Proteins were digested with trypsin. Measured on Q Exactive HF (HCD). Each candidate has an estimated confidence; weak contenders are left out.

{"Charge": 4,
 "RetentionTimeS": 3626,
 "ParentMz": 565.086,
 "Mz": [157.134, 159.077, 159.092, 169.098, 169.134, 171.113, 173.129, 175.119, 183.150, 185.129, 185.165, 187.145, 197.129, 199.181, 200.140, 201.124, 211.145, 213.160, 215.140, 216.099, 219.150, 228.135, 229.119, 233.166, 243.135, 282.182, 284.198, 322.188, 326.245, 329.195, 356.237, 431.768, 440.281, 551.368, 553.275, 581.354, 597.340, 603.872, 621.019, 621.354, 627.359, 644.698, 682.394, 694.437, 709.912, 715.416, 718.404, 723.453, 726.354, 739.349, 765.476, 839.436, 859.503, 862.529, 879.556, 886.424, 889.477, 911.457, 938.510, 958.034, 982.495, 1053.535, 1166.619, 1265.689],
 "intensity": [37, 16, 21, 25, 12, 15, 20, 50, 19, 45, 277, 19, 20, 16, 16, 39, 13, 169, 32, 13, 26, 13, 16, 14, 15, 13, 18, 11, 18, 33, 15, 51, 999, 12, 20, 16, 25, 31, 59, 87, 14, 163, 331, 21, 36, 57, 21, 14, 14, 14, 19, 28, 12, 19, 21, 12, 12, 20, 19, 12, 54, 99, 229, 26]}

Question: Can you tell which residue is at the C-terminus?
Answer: Arginine, written R.

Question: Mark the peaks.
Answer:
m/z 157.134: int. IA-CO
m/z 169.098: int. PA
m/z 175.119: y1
m/z 185.129: int. IA
m/z 185.165: a2
m/z 201.124: int. LD-CO
m/z 213.160: b2
m/z 216.099: int. TN
m/z 229.119: int. LD
m/z 282.182: int. PAL
m/z 284.198: int. VIA
m/z 326.245: b3
m/z 329.195: y3
m/z 356.237: y6(2+)
m/z 431.768: y8-NH3(2+)
m/z 440.281: y8(2+)
m/z 551.368: int. PALLR
m/z 581.354: y5-NH3
m/z 597.340: y16(3+)
m/z 603.872: y11(2+)
m/z 621.019: y17(3+)
m/z 621.354: y17(3+)+i
m/z 644.698: y18(3+)
m/z 682.394: y19(3+)
m/z 694.437: y6-NH3
m/z 709.912: y13(2+)
m/z 715.416: y20(3+)
m/z 765.476: y7-NH3
m/z 862.529: y8-NH3
m/z 879.556: y8
m/z 958.034: y18-NH3(2+)

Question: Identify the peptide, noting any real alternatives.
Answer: IVIAATNRPDVLDPALLRPGR
How sure: 99%

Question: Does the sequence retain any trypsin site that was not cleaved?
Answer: No site was missed.